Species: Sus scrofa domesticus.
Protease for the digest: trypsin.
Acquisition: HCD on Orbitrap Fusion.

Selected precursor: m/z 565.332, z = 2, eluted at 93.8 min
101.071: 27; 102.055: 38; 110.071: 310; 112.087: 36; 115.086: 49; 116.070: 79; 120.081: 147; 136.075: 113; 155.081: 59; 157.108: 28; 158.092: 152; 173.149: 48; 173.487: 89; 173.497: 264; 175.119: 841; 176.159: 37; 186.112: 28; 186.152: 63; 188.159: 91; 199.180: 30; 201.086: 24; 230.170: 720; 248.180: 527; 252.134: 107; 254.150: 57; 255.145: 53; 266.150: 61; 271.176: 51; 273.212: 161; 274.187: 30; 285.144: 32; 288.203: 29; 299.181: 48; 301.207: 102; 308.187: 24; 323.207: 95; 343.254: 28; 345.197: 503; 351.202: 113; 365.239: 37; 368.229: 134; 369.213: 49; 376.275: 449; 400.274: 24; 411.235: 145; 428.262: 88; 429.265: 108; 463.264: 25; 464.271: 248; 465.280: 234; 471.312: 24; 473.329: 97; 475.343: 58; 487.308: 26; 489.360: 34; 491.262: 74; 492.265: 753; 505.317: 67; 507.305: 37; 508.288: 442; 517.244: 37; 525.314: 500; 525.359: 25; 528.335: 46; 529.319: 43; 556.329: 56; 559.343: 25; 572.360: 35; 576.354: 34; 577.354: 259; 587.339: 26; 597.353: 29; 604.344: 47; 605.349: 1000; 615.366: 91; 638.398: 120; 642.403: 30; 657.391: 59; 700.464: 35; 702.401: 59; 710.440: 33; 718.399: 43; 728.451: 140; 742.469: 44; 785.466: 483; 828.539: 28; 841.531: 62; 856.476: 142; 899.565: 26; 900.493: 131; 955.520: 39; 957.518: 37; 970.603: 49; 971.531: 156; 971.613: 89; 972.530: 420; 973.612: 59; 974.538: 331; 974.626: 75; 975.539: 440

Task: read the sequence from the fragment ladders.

The uncharged mass of the precursor at m/z 565.332 (2+) is 1128.649 Da.

Here is the y series, read from the C-terminus and starting from water plus a proton (19.018):
y1 175.119: +156.101 = R
y2 274.187: +99.068 = V
y4 428.262: +154.075 = a gap that could be G + P
y5 525.314: +97.052 = P
y6 638.398: +113.084 = L/I
y7 785.466: +147.068 = F
Step from the final y ion to the whole peptide (MH+): 344.19 = D with the terminal +229.16

b series from the N-terminal end, starting value H+ (1.007):
b1 345.197: +344.190 = D with the terminal +229.16
b2 492.265: +147.068 = F
b3 605.349: +113.084 = L/I
b4 702.401: +97.052 = P
b6 856.476: +154.075 = a gap that could be G + P
From the last b ion up to MH+ less water: 255.17 = a gap that could be R + V

Combined: (tmt)-DFLP<gap 154.075>VR. These steps give only the mass of each gap. Any L could be I.

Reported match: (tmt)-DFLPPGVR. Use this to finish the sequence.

- PG: calculated 154.074, observed 154.075
Calculated mass 1128.649 Da; observed 1128.649 Da.

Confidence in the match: 0.99
Annotated peaks: imm R-NH3 112.087; imm F 120.081; PG internal 155.081; y1-H2O 157.108; y1-NH3 158.092; y1 175.119; tag ion 230.170; PPG internal 252.134; PGV internal 254.150; y2 274.187; b1 345.197; PPGV internal 351.202; y4-NH3 411.235; y4 428.262; a2 464.271; b2 492.265; y5-NH3 508.288; y5 525.314; p-H2O²⁺ 556.329; a3 577.354; b3-H2O 587.339; b3 605.349; y6 638.398; b4 702.401; y7 785.466; b6 856.476